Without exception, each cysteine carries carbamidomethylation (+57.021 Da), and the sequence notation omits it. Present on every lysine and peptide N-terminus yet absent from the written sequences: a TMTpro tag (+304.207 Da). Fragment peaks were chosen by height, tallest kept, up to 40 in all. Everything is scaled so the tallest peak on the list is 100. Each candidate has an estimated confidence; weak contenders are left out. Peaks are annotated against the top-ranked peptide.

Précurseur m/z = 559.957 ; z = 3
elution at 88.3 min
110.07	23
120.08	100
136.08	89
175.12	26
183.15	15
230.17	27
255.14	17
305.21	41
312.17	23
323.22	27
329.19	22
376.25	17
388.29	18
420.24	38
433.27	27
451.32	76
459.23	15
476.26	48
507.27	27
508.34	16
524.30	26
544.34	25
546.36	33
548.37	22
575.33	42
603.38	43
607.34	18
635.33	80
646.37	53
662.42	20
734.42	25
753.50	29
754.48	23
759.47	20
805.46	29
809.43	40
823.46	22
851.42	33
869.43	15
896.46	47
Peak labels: imm. F at 120.08 | imm. Y at 136.08 | y1 at 175.12 | y2-NH3 at 255.14 | tag ion at 305.21 | y3-NH3 at 312.17 | y3 at 329.19 | b1 at 420.24 | y4-NH3 at 459.23 | y4 at 476.26 | b2 at 507.27 | y5 at 575.33 | a3 at 607.34 | b3 at 635.33 | y6 at 646.37 | y7 at 809.43 | b5-H2O at 851.42 | b5 at 869.43 | y8 at 896.46
ID: DSQFSYAVFGPR (confidence 99%)
Molecular formula: C71[13C]7H113N17[15N]2O22
Monoisotopic mass: 1676.8483 Da
Bond coverage: 10 of 11
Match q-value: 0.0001
Measured neutral mass: 1676.849 Da
Probably co-isolated: ALNMAIPGGPK, 3+, precursor 559.67. Ions: y1 at 451.32 | y2 at 548.37 | b3 at 603.38 | y4 at 662.42 | b4 at 734.42 | y5 at 759.47 | b5 at 805.46

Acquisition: The analysed material came from Mus musculus. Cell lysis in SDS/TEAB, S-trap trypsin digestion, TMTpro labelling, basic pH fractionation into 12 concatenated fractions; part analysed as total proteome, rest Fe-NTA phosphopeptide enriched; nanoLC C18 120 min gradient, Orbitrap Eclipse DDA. Sample conditions: material: chondrocytes; extract: total protein (unenriched); fraction: 07. Digestion: trypsin.